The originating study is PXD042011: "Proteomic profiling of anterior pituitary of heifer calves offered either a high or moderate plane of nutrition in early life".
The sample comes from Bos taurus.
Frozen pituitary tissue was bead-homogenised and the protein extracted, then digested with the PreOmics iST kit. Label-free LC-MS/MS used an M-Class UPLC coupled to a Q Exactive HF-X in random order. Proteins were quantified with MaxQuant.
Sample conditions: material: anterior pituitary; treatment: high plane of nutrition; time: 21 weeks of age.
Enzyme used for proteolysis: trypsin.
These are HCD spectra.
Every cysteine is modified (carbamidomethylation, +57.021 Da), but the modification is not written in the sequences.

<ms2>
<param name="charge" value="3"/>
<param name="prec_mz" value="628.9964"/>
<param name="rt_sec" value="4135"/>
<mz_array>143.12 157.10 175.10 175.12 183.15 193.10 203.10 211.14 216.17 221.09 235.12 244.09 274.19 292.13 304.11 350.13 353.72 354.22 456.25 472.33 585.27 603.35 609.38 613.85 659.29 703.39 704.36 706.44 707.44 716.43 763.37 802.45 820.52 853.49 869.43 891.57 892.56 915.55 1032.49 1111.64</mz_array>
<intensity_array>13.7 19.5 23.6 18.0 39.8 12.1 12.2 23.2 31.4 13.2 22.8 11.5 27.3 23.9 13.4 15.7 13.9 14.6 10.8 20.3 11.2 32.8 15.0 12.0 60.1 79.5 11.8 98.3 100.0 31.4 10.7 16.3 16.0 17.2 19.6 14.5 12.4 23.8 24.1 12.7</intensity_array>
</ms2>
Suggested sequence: RSWNDPLYHLVTEVR
Certainty: 0.99
Elemental formula: C85H129N25O24
Calculated monoisotopic mass: 1883.9642 Da
Bonds covered: 7 of 14
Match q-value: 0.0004
Observed mass: 1883.967 Da
Peptide ends: one end was not made by the enzyme
Residues whose order the peaks leave open: R1-D5, P6-L7, V11-E13
Fragment assignments:
175.12  y1 +R
274.19  y2 +V
603.35  y5 +VTE
716.43  y6 +L
853.49  y7 +H
613.85  y10++ +PLY
659.29  b5
869.43  b7 +PL
1032.49  b8 +Y
585.27  b9++ +H
1111.64  y9-H2O